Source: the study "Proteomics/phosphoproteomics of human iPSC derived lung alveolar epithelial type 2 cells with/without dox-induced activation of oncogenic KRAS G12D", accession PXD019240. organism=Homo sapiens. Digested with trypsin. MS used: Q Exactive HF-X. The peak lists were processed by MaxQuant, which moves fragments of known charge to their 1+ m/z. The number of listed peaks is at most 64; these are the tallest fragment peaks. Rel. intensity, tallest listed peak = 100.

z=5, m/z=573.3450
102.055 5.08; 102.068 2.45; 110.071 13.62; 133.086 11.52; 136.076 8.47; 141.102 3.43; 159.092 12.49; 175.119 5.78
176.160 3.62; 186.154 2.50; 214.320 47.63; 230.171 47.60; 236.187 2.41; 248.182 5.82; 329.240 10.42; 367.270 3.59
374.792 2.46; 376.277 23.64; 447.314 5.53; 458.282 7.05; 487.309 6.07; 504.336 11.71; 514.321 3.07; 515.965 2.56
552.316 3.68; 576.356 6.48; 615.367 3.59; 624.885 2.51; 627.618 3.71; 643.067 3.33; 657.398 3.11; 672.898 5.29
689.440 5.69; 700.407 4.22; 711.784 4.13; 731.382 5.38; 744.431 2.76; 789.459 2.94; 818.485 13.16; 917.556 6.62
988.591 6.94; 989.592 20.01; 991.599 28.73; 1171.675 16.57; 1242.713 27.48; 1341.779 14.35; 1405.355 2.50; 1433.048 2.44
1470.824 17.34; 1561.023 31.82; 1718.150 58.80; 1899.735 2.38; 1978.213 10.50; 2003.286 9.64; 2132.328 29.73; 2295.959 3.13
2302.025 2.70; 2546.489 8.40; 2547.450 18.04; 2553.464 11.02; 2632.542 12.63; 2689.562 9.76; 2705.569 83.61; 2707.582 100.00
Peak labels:
- 102.06: E immonium
- 230.17: intact tag
- 376.28: y1
- 447.31: y2
- 576.36: y3
- 689.44: y4
- 818.49: y5
Putative peptide: (+229.16)-TTAIQGISEK(+229.16)EK(+229.16)AEIEAK(+229.16)
Posterior probability: 0.90
Chemical formula: C115[13C]16H224N26[15N]4O39; Precursor error: +0.0 ppm; Cleavages seen: 5 of 17; Organism: Homo sapiens; Residues whose order the peaks leave open: T1-A13